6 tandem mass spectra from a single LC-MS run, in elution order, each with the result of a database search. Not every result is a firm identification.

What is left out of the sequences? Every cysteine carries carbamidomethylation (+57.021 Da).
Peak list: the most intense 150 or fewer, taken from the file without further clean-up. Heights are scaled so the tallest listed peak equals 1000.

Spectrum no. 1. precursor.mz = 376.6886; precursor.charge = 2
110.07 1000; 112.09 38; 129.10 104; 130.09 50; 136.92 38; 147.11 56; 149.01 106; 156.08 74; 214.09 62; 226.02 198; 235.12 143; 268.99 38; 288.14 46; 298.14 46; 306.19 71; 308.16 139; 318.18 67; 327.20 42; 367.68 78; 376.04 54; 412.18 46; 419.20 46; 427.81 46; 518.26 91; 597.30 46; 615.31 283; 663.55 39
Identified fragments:
| m/z | ion |
|---|---|
| 110.07 | imm(H) |
| 615.31 | y6 |
| 235.12 | b2 |
| 308.16 | y6^2 |
| 129.10 | y1-18 |
| 518.26 | y5 |
| 367.68 | parent-18^2 |
| 318.18 | y3 |
| 147.11 | y1 |
| 130.09 | y1-17 |
| 298.14 | internal PAE |
| 597.30 | y6-18 |
| 288.14 | b3-18 |
Leading candidate: HPAENGK
Estimated confidence: 95%

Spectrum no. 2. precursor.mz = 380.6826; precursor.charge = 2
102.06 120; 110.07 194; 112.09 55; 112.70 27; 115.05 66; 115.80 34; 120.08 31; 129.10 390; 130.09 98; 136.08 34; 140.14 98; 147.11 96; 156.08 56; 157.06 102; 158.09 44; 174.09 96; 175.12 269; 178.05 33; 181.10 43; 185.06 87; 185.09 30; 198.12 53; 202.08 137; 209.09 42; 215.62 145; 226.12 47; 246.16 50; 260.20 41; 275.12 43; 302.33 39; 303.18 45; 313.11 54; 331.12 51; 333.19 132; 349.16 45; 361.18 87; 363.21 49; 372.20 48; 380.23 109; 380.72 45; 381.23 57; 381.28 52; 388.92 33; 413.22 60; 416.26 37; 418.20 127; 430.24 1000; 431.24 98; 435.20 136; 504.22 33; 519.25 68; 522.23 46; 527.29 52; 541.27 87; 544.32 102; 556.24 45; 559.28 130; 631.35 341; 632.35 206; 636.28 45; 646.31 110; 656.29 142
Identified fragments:
| m/z | ion |
|---|---|
| 430.24 | y4 |
| 175.12 | y1 |
| 215.62 | y4^2 |
| 202.08 | b2 |
| 333.19 | y3 |
| 559.28 | y5 |
| 102.06 | imm(E) |
| 646.31 | y6 |
| 431.24 | y4 13C |
| 174.09 | a2 |
| 185.06 | b2-17 |
| 541.27 | y5-18 |
| 413.22 | y4-17 |
| 112.09 | imm(R-17) |
| 313.11 | b3-18 |
| 331.12 | b3 |
| 246.16 | y2 |
| 158.09 | y1-17 |
| 185.09 | internal PS |
Leading candidate: NSEPSAR
Estimated confidence: 99%

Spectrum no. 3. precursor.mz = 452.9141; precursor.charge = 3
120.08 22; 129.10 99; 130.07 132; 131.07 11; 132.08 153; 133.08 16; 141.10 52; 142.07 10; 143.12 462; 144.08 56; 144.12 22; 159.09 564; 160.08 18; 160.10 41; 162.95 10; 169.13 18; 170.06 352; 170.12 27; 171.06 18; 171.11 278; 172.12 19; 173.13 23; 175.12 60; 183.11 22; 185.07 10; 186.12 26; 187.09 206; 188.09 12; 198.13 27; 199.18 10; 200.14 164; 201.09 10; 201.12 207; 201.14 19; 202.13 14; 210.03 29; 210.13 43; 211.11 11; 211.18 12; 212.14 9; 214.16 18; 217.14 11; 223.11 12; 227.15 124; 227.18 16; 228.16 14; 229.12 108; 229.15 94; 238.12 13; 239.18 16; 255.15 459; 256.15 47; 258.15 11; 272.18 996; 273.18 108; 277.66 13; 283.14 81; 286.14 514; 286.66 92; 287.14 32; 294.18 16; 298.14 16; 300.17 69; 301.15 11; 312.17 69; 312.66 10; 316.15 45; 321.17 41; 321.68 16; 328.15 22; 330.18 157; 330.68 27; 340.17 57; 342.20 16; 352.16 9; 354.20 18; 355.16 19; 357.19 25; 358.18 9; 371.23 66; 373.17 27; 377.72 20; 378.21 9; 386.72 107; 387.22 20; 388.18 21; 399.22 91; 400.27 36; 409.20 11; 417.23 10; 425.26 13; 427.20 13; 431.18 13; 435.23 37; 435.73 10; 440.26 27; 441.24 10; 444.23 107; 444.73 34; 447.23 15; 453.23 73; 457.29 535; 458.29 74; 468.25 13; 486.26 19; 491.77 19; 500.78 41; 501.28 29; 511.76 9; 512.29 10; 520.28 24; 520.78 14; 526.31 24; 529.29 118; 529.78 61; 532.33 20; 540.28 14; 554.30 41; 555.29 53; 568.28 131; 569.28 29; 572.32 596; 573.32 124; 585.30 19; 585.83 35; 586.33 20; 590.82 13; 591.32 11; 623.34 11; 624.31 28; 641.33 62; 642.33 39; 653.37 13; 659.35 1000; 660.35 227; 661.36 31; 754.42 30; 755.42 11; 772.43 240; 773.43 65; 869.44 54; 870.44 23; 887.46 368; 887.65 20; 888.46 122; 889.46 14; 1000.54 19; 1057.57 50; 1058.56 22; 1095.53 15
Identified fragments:
| m/z | ion |
|---|---|
| 887.46 | y7 |
| 772.43 | y6 |
| 568.28 | b5-17 |
| 888.46 | y7 13C |
| 386.72 | y6^2 |
| 444.23 | y7^2 |
| 773.43 | y6 13C |
| 175.12 | y1 |
| 340.17 | b3-17 |
| 869.44 | y7-18 |
| 500.78 | y8^2 |
| 435.23 | y7-18^2 |
| 444.73 | y7^2 13C |
| 754.42 | y6-18 |
| 501.28 | y8^2 13C |
| 569.28 | b5-17 13C |
| 357.19 | b3 |
| 870.44 | y7-18 13C |
| 387.22 | y6^2 13C |
| 377.72 | y6-18^2 |
| 1000.54 | y8 |
| 491.77 | y8-18^2 |
| 585.30 | b5 |
| 889.46 | y7 13C2 |
| 755.42 | y6-18 13C |
| 201.09 | b2 |
| 435.73 | y7-18^2 13C |
| 378.21 | y6-18^2 13C |
Leading candidate: AERLDVLEQQR
Estimated confidence: 35%
Competing matches: AERLDLVEQQR (30%); none of these (35%)
The peaks leave doubt about the order of one residue pair.

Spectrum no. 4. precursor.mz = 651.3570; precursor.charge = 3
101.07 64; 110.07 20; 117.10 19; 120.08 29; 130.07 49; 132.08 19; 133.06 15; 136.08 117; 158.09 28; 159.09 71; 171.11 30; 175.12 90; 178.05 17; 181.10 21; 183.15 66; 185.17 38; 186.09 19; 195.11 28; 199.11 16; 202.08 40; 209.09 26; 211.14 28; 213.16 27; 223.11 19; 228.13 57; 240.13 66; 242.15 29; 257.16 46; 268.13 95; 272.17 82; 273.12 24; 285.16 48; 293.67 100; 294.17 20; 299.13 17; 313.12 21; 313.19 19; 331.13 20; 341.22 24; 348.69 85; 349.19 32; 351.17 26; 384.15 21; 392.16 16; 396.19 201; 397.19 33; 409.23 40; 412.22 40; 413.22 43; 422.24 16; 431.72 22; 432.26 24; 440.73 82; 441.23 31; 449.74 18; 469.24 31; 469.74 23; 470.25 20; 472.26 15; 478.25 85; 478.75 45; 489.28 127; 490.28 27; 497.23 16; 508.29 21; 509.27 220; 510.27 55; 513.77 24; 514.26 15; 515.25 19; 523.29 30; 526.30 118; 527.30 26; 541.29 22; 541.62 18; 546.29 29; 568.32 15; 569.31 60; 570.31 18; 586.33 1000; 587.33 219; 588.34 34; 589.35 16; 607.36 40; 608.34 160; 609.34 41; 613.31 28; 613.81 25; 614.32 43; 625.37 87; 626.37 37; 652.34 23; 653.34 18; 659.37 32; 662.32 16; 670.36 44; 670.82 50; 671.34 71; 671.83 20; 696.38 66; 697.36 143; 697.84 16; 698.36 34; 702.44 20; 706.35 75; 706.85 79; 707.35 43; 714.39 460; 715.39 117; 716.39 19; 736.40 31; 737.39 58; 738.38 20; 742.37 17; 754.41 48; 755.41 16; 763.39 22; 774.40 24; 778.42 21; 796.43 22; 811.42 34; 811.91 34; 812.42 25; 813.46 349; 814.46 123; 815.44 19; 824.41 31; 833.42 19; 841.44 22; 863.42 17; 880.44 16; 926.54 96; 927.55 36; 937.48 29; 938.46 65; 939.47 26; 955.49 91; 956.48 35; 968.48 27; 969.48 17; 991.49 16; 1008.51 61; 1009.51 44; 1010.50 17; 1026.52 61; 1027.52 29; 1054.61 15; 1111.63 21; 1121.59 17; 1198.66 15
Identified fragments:
| m/z | ion |
|---|---|
| 586.33 | y6 |
| 714.39 | y7 |
| 587.33 | y6 13C |
| 697.36 | y7-17 |
| 489.28 | y5 |
| 715.39 | y7 13C |
| 293.67 | y6^2 |
| 175.12 | y1 |
| 348.69 | y7-18^2 |
| 696.38 | y7-18 |
| 101.07 | imm(Q) |
| 569.31 | y6-17 |
| 228.13 | internal GGL |
| 285.16 | y6-17^2 |
| 202.08 | internal GGS |
| 412.22 | internal PGGSL |
| 698.36 | y7-17 13C |
| 588.34 | y6 13C2 |
| 349.19 | y7-18^2 13C |
| 158.09 | y1-17 |
| 490.28 | y5 13C |
| 273.12 | internal TGGG |
| 341.22 | internal VQL |
| 432.26 | y4 |
| 1111.63 | y12 |
| 294.17 | y6^2 13C |
| 716.39 | y7 13C2 |
| 570.31 | y6-17 13C |
| 299.13 | internal PGGS |
| 589.35 | y6 13C3 |
| 880.44 | b8-18 |
| 472.26 | y5-17 |
| 568.32 | y6-18 |
| 1054.61 | y11 |
Leading candidate: (ac)-EVQLVETGGGLIQPGGSLR
Estimated confidence: 90%

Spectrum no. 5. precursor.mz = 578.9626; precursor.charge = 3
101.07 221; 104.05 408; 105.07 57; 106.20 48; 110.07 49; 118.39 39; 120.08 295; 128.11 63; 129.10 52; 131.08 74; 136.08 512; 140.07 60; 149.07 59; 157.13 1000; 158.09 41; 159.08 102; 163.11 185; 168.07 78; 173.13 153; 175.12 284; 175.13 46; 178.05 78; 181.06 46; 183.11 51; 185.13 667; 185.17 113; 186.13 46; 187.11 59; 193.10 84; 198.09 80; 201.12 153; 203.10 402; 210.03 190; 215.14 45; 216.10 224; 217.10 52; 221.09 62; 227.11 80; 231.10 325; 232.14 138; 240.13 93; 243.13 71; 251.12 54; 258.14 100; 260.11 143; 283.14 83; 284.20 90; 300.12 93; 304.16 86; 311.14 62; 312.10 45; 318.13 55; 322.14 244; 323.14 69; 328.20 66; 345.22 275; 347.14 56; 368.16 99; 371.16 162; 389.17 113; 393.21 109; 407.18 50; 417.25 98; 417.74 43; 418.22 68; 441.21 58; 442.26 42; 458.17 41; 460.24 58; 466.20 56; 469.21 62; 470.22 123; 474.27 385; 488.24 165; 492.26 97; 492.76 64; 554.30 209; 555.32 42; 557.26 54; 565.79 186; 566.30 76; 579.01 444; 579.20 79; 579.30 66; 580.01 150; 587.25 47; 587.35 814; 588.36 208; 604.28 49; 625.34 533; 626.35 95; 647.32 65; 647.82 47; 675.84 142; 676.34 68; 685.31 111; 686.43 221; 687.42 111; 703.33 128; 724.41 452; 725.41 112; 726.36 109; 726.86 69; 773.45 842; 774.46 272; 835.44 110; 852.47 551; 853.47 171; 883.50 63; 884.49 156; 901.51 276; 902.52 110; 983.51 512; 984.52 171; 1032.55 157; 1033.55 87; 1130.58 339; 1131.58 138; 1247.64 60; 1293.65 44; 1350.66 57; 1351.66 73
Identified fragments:
| m/z | ion |
|---|---|
| 773.45 | y7 |
| 587.35 | y5 |
| 104.05 | imm(M) |
| 203.10 | a2 |
| 474.27 | y4 |
| 231.10 | b2 |
| 175.12 | y1 |
| 901.51 | y8 |
| 345.22 | y3 |
| 774.46 | y7 13C |
| 101.07 | imm(Q) |
| 686.43 | y6 |
| 588.36 | y5 13C |
| 488.24 | b5 |
| 371.16 | b4-18 |
| 1032.55 | y9 |
| 884.49 | y8-17 |
| 232.14 | y2 |
| 703.33 | b7 |
| 470.22 | b5-18 |
| 389.17 | b4 |
| 685.31 | b7-18 |
| 902.52 | y8 13C |
| 258.14 | internal SAV |
| 240.13 | internal SAV-18 |
| 300.12 | b3-18 |
| 328.20 | y3-17 |
| 883.50 | y8-18 |
| 1247.64 | y11 |
| 460.24 | a5 |
| 347.14 | internal SQM |
| 318.13 | b3 |
| 557.26 | b6-18 |
| 442.26 | y8-18^2 |
| 158.09 | y1-17 |
Leading candidate: TESAVSQMQSVIELGR
Estimated confidence: 99%
Likely co-fragmented peptide: ALVTGYFMQVAHLER (3+, m/z 578.97): b2 185.13, b3 284.20, y2 304.16, y3 417.25, y4 554.30, y5 625.34, y6 724.41, y7 852.47, y8 983.51, y9 1130.58, y11 1350.66

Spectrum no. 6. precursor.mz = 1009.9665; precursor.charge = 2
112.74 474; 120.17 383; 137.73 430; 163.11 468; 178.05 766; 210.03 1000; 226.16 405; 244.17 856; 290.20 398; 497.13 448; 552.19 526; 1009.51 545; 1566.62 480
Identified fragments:
| m/z | ion |
|---|---|
| 244.17 | y2 |
| 226.16 | b2 |
Leading candidate: KPVM(ox)VIGTCTCHTNCPK
Estimated confidence: 60%
Competing matches: none of these (40%)

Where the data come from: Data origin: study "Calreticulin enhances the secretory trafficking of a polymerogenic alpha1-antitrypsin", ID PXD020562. Sample origin: Homo sapiens. Conditions of this sample: strain: Huh7.5; material: hepatoma cells; treatment: transfected with eYFP-ATZ; extract: GFP-Trap pull-down of eYFP-ATZ. Enzyme used for proteolysis: trypsin. Fragmentation = HCD.